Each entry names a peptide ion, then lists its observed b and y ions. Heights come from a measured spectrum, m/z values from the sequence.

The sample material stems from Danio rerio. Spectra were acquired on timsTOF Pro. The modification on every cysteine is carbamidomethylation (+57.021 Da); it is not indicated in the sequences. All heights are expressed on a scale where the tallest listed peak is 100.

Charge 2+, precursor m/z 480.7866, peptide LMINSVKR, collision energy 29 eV
{245.132, 10} b2
{303.214, 1} y2
{358.216, 5} b3
{402.282, 6} y3
{472.259, 1} b4
{489.314, 18} y4
{559.291, 2} b5
{603.357, 77} y5
{658.359, 5} b6
{716.441, 100} y6
{847.482, 24} y7

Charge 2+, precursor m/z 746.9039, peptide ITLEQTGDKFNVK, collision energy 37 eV
{215.139, 93} b2
{246.181, 68} y2
{328.223, 33} b3
{360.224, 100} y3
{457.266, 65} b4
{507.293, 42} y4
{585.324, 31} b5
{635.388, 75} y5
{686.372, 31} b6
{750.414, 36} y6
{807.436, 38} y7
{858.420, 56} b8
{908.484, 90} y8
{1036.542, 15} y9
{1165.585, 72} y10
{1247.627, 25} b11
{1278.669, 12} y11
{1379.717, 12} y12

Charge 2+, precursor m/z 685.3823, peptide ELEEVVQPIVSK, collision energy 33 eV
{243.134, 72} b2
{333.213, 70} y3
{372.177, 55} b3
{446.297, 32} y4
{501.219, 41} b4
{543.350, 100} y5
{600.288, 44} b5
{671.409, 35} y6
{699.356, 18} b6
{770.477, 52} y7
{827.415, 22} b7
{869.545, 27} y8
{924.467, 19} b8
{998.588, 27} y9
{1127.631, 34} y10

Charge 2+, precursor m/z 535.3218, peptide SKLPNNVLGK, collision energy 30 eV
{204.134, 13} y2
{216.134, 21} b2
{317.218, 30} y3
{329.218, 100} b3
{416.287, 9} y4
{426.271, 37} b4
{530.330, 20} y5
{540.314, 12} b5
{644.373, 45} y6
{654.357, 20} b6
{741.425, 58} y7
{753.425, 5} b7
{854.509, 48} y8
{866.509, 6} b8
{923.531, 9} b9

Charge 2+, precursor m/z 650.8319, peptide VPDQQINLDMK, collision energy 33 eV
{197.128, 15} b2
{278.153, 32} y2
{312.155, 9} b3
{393.180, 36} y3
{440.214, 22} b4
{506.264, 46} y4
{568.273, 13} b5
{620.307, 100} y5
{681.357, 7} b6
{733.391, 66} y6
{795.400, 11} b7
{861.450, 17} y7
{908.484, 6} b8
{989.508, 16} y8
{1023.511, 48} b9
{1104.535, 45} y9
{1201.588, 12} y10

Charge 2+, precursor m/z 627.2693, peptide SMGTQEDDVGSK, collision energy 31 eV
{291.166, 88} y3
{390.235, 48} y4
{620.289, 79} y6
{749.331, 67} y7
{877.390, 26} y8
{978.437, 100} y9
{1035.459, 64} y10

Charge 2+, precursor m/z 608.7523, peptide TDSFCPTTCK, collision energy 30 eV
{217.082, 26} b2
{304.114, 47} b3
{307.143, 6} y2
{408.191, 46} y3
{451.182, 34} b4
{509.239, 22} y4
{606.292, 100} y5
{611.213, 31} b5
{708.266, 29} b6
{766.322, 33} y6
{913.391, 43} y7
{1000.423, 25} y8
{1115.450, 19} y9